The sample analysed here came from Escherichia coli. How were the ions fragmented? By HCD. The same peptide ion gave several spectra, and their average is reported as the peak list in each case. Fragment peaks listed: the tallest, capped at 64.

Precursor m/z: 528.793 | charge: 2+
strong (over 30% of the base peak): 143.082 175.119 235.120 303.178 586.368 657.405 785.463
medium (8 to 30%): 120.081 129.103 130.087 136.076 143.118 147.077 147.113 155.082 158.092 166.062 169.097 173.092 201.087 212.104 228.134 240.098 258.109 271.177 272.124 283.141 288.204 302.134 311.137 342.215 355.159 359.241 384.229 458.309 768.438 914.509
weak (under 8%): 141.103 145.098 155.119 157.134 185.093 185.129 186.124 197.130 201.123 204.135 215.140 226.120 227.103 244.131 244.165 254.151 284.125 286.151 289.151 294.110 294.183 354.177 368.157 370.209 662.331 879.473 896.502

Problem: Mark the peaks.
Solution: y1+ = 175.119 | y2+ = 288.204 | y3+ = 359.241 | y4+ = 458.309 | y6+ = 586.368 | y7+ = 657.405 | y8+ = 785.463 | y9+ = 914.509 | b2+ = 143.082 | b3+ = 272.124 | y1-NH3+ = 158.092 | y2-NH3+ = 271.177 | y3-NH3+ = 342.215 | y8-NH3+ = 768.438 | y9-H2O+ = 896.502 | a3+ = 244.131 | internal AI-CO = 157.134 | internal AE-CO = 173.092 | internal AI = 185.129 | internal AE = 201.087 | internal GAV = 228.134 | internal EQ-H2O = 240.098 | internal EQ = 258.109

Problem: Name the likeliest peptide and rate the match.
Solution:
1. AAEQAGAVAIR (prob. 99%)

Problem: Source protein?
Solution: Putative N-acetylmannosamine-6-phosphate 2-epimerase (nanE, P0A761), residues 41 to 51.

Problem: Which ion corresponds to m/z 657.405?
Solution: Peak at m/z 657.405, assigned y7+: the last 7 residues (AGAVAIR), charge 1+.

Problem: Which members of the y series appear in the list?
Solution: y1, y2, y3, y4, y6, y7, y8 and y9.

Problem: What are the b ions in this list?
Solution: b2 and b3.